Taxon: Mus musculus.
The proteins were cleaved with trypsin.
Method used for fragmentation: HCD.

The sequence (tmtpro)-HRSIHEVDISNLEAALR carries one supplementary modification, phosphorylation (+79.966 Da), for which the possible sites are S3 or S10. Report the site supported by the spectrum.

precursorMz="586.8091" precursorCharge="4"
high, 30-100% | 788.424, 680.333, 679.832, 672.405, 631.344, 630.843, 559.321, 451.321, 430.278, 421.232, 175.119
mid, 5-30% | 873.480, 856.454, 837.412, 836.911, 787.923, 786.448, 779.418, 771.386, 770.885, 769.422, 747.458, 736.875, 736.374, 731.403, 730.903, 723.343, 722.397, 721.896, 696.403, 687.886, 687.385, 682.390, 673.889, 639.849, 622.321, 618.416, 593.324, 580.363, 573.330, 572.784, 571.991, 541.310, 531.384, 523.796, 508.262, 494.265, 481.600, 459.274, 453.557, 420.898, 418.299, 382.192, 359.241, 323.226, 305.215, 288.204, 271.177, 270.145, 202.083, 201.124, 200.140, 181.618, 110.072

Ion evidence (b8^3 at 453.557, b6^2 at 572.784 and b8^2 at 679.832) fits S3, not S10. Modified at S3: (tmtpro)-HRS(ph)IHEVDISNLEAALR.

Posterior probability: 0.99
Matched peaks: y5 = 559.32 | y4 = 430.28 | b8-H3PO4^2 13C = 631.34 | b8^2 13C = 680.33 | b8-H3PO4^2 = 630.84 | b8^2 = 679.83 | b11-H3PO4^2 13C = 788.42 | y6 = 672.41 | y1 = 175.12 | b8^3 = 453.56 | b11^2 13C = 837.41 | b10-H2O^2 13C = 771.39 | y3 = 359.24 | b6^2 = 572.78 | y7 = 786.45 | b11-H3PO4^2 = 787.92 | b6-H3PO4^2 = 523.80 | b10-H2O^2 = 770.89 | y5-H2O = 541.31 | immonium H = 110.07 | b11^2 = 836.91 | b5-H3PO4^2 = 459.27 | b5^2 = 508.26 | y2-NH3 = 271.18 | y8 = 873.48 | b7-H3PO4^2 = 573.33 | y8-NH3 = 856.45 | intact tag = 305.22 | b9-H3PO4^2 13C = 687.89 | b9-H3PO4^2 = 687.39 | b7^2 = 622.32 | y2 = 288.20 | b6^3 = 382.19 | b10-H3PO4^2 13C = 731.40 | int. IS = 201.12 | b9^2 13C = 736.88 | b9^2 = 736.37 | int. SN = 202.08 | b2-H2O = 580.36 | y7-NH3 = 769.42 | b10-H3PO4^2 = 730.90